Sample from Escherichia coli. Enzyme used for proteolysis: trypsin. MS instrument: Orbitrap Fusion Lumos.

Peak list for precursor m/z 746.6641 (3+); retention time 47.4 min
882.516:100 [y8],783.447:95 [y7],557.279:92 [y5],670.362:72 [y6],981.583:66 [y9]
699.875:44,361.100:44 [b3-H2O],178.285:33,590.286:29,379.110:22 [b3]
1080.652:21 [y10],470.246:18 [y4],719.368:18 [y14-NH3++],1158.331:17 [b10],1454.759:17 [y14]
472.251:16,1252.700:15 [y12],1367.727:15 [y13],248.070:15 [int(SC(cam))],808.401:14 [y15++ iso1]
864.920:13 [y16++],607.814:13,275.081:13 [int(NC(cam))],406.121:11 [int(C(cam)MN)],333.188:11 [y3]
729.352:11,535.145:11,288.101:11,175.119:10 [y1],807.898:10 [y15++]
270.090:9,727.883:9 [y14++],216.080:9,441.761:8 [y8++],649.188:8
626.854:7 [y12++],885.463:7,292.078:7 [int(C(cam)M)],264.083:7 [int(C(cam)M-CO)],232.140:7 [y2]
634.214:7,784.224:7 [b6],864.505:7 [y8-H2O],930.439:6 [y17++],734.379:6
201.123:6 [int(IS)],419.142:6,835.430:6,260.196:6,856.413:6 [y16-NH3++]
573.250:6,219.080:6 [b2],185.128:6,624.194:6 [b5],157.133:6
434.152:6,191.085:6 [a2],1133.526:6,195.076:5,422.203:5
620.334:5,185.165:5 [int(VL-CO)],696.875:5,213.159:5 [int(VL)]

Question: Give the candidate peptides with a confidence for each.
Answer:
- MSC(cam)MNC(cam)SDGDVVVLISHTGR (near certain, 99%)

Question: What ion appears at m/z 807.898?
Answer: Ion y15++ is the peak at m/z 807.898: the last 15 residues (CSDGDVVVLISHTGR), charge 2+.

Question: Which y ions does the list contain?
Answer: y1, y2, y3, y4, y5, y6, y7, y8, y9, y10, y12, y13, y14, y15, y16 and y17.

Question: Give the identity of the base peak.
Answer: For m/z 882.516, the assignment is y8: the last 8 residues (VLISHTGR), charge 1+.

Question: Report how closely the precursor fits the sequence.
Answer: Referenced to the computed m/z of 746.6639, the error is +0.3 ppm.